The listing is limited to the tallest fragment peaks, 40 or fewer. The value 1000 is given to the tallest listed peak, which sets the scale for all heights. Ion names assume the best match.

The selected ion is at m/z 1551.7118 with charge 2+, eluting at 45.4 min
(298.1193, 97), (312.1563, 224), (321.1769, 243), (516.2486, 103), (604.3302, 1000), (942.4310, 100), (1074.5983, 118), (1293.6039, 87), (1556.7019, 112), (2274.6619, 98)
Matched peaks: y3 321.1769 | y6 604.3302 | y13 1293.6039 | b4 516.2486 | b3-H2O 312.1563
Potential peptides:
* VTEWQQTYTYDSGIHSGANTC(+57.02)VPSVSSK | 0.60
* none of these | 0.40
Precursor neutral mass: 3101.409 Da

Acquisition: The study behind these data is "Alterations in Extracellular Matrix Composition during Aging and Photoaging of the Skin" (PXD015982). The sample under study is from Homo sapiens. The study examines how intrinsic aging and photoaging change the proteomic composition of the human dermal extracellular matrix. Skin from six donors in two groups (likely young and aged) was sampled at the hip, the inner arm (sun-protected) and the forearm (sun-exposed). Each sample was split into sequential cellular, soluble ECM and insoluble ECM fractions, which were analysed separately. Sample details: material: skin, inner arm (sun-protected). Protease: trypsin. For these measurements the instrument was LTQ Orbitrap Velos.